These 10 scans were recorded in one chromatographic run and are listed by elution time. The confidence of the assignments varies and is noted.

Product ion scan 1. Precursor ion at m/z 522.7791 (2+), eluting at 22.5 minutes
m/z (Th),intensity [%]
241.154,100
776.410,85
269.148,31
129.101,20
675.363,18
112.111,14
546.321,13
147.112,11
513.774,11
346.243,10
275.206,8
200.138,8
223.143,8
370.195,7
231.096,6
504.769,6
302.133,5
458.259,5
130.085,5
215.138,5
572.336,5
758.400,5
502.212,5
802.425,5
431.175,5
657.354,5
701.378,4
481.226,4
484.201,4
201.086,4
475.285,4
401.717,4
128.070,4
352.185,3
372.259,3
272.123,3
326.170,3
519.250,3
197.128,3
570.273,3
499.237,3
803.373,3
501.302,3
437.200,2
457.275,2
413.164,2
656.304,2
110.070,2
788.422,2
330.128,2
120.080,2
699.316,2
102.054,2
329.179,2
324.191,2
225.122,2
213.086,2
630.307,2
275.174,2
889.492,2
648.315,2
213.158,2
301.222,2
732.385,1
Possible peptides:
1. [Delta:H(2)C(2)]-ELTEAEAKK - probable, 90%
Organism: Flavobacterium johnsoniae
Ion assignments: 147.11 (y1) | 275.21 (y2) | 346.24 (y3) | 475.29 (y4) | 546.32 (y5) | 675.36 (y6) | 776.41 (y7) | 889.49 (y8) | 269.15 (b2) | 370.20 (b3) | 499.24 (b4) | 570.27 (b5) | 699.32 (b6) | 129.10 (y1-H2O) | 130.09 (y1-NH3) | 457.28 (y4-H2O) | 458.26 (y4-NH3) | 657.35 (y6-H2O) | 329.18 (y6-H2O^2) | 758.40 (y7-H2O) | 352.19 (b3-H2O) | 481.23 (b4-H2O) | 128.07 (a1) | 241.15 (a2) | 513.77 (parent-H2O^2) | 197.13 (internal LT-H2O) | 200.14 (internal AK) | 201.09 (internal EA) | 213.09 (internal TE-H2O) | 215.14 (internal LT) | 231.10 (internal TE) | 272.12 (internal AEA) | 302.13 (internal TEA) | 330.13 (internal EAE) | 431.18 (internal TEAE) | 102.05 (immonium E)

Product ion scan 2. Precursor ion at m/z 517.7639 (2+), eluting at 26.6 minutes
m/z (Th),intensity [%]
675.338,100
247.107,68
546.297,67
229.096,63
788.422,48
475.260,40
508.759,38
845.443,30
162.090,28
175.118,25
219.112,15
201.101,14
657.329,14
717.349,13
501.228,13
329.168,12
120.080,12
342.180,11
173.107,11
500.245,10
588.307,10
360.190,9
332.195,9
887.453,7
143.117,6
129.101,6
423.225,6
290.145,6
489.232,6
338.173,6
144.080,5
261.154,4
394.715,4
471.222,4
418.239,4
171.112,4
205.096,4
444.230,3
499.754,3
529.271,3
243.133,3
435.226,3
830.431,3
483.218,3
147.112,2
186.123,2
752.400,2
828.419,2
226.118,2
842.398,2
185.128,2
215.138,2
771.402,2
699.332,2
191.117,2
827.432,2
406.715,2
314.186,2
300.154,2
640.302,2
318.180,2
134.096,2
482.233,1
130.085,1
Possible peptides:
1. [Acetyl]-FGIEAGKDR - favoured, 75%
2. anything else - outside chance, 25%
Ion assignments: 175.12 (y1) | 290.15 (y2) | 418.24 (y3) | 475.26 (y4) | 546.30 (y5) | 675.34 (y6) | 338.17 (y6^2) | 788.42 (y7) | 394.72 (y7^2) | 845.44 (y8) | 423.23 (y8^2) | 247.11 (b2) | 360.19 (b3) | 489.23 (b4) | 529.27 (y5-NH3) | 657.33 (y6-H2O) | 329.17 (y6-H2O^2) | 771.40 (y7-NH3) | 827.43 (y8-H2O) | 828.42 (y8-NH3) | 229.10 (b2-H2O) | 342.18 (b3-H2O) | 471.22 (b4-H2O) | 842.40 (b8-H2O) | 162.09 (a1) | 219.11 (a2) | 332.20 (a3) | 508.76 (parent-H2O^2) | 143.12 (internal GI-CO) | 171.11 (internal GI) | 186.12 (internal GK) | 215.14 (internal IE-CO) | 243.13 (internal IE) | 300.15 (internal GIE) | 120.08 (immonium F)

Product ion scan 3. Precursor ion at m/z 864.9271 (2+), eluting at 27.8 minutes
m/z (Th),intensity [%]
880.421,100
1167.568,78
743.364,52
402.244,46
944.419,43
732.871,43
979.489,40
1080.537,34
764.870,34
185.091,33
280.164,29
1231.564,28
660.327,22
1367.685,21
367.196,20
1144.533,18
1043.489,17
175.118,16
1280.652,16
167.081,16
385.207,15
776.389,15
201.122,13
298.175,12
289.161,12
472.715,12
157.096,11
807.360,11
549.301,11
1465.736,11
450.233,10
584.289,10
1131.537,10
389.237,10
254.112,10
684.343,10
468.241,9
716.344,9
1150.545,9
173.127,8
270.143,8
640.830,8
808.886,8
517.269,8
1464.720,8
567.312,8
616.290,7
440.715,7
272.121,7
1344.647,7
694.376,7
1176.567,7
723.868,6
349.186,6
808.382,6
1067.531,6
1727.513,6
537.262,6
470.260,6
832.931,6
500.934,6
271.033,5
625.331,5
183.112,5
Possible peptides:
1. ISPSLSTVHM[Oxidation]E[Methyl]DINR - probable, 90%
Organism: Flavobacterium johnsoniae
Ion assignments: 175.12 (y1) | 289.16 (y2) | 402.24 (y3) | 517.27 (y4) | 660.33 (y5) | 807.36 (y6) | 944.42 (y7) | 472.72 (y7^2) | 1043.49 (y8) | 1144.53 (y9) | 1231.56 (y10) | 616.29 (y10^2) | 1344.65 (y11) | 716.34 (y12^2) | 764.87 (y13^2) | 808.38 (y14^2) | 201.12 (b2) | 298.18 (b3) | 385.21 (b4) | 743.36 (y6-CH4SO) | 880.42 (y7-CH4SO) | 440.72 (y7-CH4SO^2) | 979.49 (y8-CH4SO) | 1080.54 (y9-CH4SO) | 1167.57 (y10-CH4SO) | 584.29 (y10-CH4SO^2) | 1280.65 (y11-CH4SO) | 1367.69 (y12-CH4SO) | 684.34 (y12-CH4SO^2) | 732.87 (y13-CH4SO^2) | 776.39 (y14-CH4SO^2) | 183.11 (b2-H2O) | 280.16 (b3-H2O) | 367.20 (b4-H2O) | 567.31 (b6-H2O) | 173.13 (a2) | 832.93 (parent-CH4SO^2) | 254.11 (internal SPS-H2O) | 272.12 (internal SPS) | 808.89 (y14^2 13C)

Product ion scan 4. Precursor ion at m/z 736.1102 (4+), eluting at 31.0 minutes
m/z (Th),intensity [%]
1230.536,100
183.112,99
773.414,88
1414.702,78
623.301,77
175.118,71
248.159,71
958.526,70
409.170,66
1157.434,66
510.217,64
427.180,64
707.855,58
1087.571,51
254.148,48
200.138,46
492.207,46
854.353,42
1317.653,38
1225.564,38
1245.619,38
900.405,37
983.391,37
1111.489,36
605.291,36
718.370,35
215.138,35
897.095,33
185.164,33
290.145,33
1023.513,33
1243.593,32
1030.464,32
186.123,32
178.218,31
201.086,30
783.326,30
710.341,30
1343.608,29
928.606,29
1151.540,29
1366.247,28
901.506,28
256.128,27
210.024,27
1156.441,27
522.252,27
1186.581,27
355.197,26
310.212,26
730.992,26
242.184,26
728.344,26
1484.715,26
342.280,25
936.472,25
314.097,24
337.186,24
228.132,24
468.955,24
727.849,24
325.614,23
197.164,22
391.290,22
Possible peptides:
1. [Delta:H(2)C(2)]-VGATYNWHDKTDLPTEEGKQELIDR - probable, 85%
2. anything else - outside chance, 15%
Organism: Flavobacterium johnsoniae
Ion assignments: 175.12 (y1) | 290.15 (y2) | 773.41 (y6) | 901.51 (y7) | 958.53 (y8) | 1087.57 (y9) | 1317.65 (y11) | 1414.70 (y12) | 707.86 (y12^2) | 936.47 (y16^2) | 183.11 (b2) | 254.15 (b3) | 355.20 (b4) | 337.19 (b4-H2O)

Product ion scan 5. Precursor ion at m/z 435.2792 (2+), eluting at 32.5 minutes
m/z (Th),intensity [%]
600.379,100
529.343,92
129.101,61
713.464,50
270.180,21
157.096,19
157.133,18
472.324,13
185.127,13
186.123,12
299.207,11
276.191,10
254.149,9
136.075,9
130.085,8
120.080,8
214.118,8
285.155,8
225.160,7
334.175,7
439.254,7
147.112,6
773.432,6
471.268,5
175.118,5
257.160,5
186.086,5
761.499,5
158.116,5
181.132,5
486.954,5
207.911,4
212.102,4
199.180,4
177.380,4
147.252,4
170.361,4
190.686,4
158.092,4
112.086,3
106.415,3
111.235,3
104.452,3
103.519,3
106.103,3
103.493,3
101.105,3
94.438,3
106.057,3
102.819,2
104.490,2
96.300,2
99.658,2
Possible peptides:
1. GVLAGGVLR[Dimethyl] - uncertain, 45%
2. anything else - uncertain, 55%
Ion assignments: 472.32 (y4) | 529.34 (y5) | 600.38 (y6) | 713.46 (y7) | 157.10 (b2) | 270.18 (b3) | 186.12 (y1-NH3) | 299.21 (y2-NH3) | 129.10 (a2) | 157.13 (internal LA-CO) | 185.13 (internal LA) | 186.09 (internal AGG) | 214.12 (internal GGV) | 285.16 (internal AGGV)

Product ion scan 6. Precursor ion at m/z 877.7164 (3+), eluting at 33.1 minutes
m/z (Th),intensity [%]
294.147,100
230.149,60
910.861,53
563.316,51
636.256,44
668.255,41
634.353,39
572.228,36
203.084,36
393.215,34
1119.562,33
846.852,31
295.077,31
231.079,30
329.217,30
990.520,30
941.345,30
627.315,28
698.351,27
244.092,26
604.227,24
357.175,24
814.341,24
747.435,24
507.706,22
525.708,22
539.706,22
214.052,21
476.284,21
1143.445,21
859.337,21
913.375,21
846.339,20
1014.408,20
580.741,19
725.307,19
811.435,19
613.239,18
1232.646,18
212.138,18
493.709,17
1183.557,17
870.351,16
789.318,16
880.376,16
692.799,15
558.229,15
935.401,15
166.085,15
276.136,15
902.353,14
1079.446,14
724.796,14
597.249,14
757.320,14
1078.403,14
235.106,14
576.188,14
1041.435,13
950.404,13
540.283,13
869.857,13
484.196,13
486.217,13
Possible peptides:
1. M[Dioxidation]MSGHTTYHEQLENELASFVM[Oxidation]K - uncertain, 60%
2. MM[Dioxidation]SGHTTYHEQLENELASFVM[Oxidation]K - outside chance, 25%
Same sequence; the site is what is uncertain.
Organism: Flavobacterium johnsoniae
Ion assignments (best match): 294.15 (y2) | 393.22 (y3) | 540.28 (y4) | 627.32 (y5) | 698.35 (y6) | 811.44 (y7) | 1183.56 (y10) | 295.08 (b2) | 576.19 (b5) | 941.35 (b8) | 1078.40 (b9) | 539.71 (b9^2) | 604.23 (b10^2) | 668.26 (b11^2) | 724.80 (b12^2) | 789.32 (b13^2) | 846.34 (b14^2) | 910.86 (b15^2) | 230.15 (y2-CH4SO) | 276.14 (y2-H2O) | 329.22 (y3-CH4SO) | 476.28 (y4-CH4SO) | 563.32 (y5-CH4SO) | 634.35 (y6-CH4SO) | 747.44 (y7-CH4SO) | 990.52 (y9-CH4SO) | 1119.56 (y10-CH4SO) | 1232.65 (y11-CH4SO) | 902.35 (b15-NH3^2) | 357.18 (internal LEN) | 486.22 (internal LENE) | 558.23 (internal YHEQ)

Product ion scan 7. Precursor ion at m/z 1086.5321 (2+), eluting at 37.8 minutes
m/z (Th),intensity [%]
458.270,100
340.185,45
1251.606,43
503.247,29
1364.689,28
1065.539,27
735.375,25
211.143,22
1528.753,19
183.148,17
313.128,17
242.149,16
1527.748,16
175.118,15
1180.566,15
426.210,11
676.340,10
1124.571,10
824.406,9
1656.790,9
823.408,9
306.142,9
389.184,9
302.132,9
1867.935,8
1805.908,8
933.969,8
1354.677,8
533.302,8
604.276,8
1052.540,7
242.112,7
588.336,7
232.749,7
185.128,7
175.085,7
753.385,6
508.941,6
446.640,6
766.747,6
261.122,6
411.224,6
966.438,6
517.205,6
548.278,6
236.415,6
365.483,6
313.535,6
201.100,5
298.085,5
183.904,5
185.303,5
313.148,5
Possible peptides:
1. AAYPLEYIADNKFW[Dioxidation]PSVR - probable, 90%
Organism: Flavobacterium johnsoniae
Ion assignments: 175.12 (y1) | 458.27 (y4) | 676.34 (y5) | 823.41 (y6) | 1065.54 (y8) | 1180.57 (y9) | 1251.61 (y10) | 1364.69 (y11) | 1527.75 (y12) | 1656.79 (y13) | 933.97 (y15^2) | 306.14 (b3) | 183.15 (internal PL-CO) | 185.13 (internal IA) | 211.14 (internal PL) | 261.12 (internal YP) | 340.19 (internal PLE) | 503.25 (internal YPLE) | 824.41 (y6 13C) | 1528.75 (y12 13C)

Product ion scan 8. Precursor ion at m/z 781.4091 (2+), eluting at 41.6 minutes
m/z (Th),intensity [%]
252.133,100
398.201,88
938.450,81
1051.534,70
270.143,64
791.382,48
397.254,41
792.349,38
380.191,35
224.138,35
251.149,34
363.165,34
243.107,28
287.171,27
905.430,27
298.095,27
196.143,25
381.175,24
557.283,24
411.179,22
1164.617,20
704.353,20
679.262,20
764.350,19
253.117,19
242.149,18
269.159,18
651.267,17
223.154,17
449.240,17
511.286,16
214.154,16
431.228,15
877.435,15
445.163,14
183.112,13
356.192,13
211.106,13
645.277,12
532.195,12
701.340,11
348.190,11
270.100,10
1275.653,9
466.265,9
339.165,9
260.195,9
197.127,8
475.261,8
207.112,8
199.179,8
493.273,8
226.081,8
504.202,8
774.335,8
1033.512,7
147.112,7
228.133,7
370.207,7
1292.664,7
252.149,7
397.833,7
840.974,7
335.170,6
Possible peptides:
1. [Acetyl]-LNQIIFSFC[Carbamidomethyl]HLK - outside chance, 35%
2. anything else - favoured, 65%
Ion assignments: 147.11 (y1) | 260.20 (y2) | 397.25 (y3) | 557.28 (y4) | 704.35 (y5) | 791.38 (y6) | 938.45 (y7) | 1051.53 (y8) | 1164.62 (y9) | 1292.66 (y10) | 270.14 (b2) | 398.20 (b3) | 511.29 (b4) | 1275.65 (y10-NH3) | 252.13 (b2-H2O) | 253.12 (b2-NH3) | 380.19 (b3-H2O) | 381.18 (b3-NH3) | 493.27 (b4-H2O) | 242.15 (a2) | 370.21 (a3) | 223.15 (internal HL-CO) | 243.11 (internal NQ) | 251.15 (internal HL) | 270.10 (internal C[Carbamidomethyl]H-CO) | 298.10 (internal C[Carbamidomethyl]H) | 348.19 (internal IFS) | 356.19 (internal NQI) | 411.18 (internal C[Carbamidomethyl]HL) | 445.16 (internal FC[Carbamidomethyl]H) | 532.20 (internal SFC[Carbamidomethyl]H)

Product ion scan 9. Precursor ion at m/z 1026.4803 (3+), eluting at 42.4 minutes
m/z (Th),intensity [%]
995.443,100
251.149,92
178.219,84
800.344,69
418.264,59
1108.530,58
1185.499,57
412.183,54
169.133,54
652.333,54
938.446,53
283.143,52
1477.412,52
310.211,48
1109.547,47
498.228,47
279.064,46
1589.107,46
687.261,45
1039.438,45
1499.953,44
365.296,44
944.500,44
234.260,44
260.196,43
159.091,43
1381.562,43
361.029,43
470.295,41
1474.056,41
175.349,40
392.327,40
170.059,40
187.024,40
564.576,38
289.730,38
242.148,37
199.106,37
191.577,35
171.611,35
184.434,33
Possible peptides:
1. IHSSQVNNDLLGTLTNNAEQQLDDM[Dioxidation]FK - uncertain, 40%
2. anything else - uncertain, 60%
Ion assignments: 687.26 (y5) | 800.34 (y6) | 1185.50 (y9) | 251.15 (b2) | 652.33 (b6) | 995.44 (b9) | 498.23 (b9^2) | 1108.53 (b10) | 1039.44 (y8-NH3)

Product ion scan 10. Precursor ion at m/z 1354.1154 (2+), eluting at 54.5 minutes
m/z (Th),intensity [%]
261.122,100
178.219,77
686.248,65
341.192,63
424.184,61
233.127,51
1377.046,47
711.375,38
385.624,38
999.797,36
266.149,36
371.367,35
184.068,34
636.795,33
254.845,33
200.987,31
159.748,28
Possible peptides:
1. [Delta:H(2)C(2)]-YAYM[Oxidation]DEGWATTFEYLIGIAEHGK - uncertain, 40%
2. anything else - uncertain, 60%
Ion assignments: 341.19 (y3) | 711.38 (y7) | 261.12 (b2) | 424.18 (b3) | 686.25 (b5) | 233.13 (a2)

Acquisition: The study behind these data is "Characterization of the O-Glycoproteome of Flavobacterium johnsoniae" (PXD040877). Sample from Flavobacterium johnsoniae UW101. Recorded for this sample: strain: UW101; material: soluble fraction; extract: SDS-PAGE gel bands, trypsin digest. Protein digestion was performed with trypsin. Measurements were performed with Orbitrap Fusion Lumos as the instrument.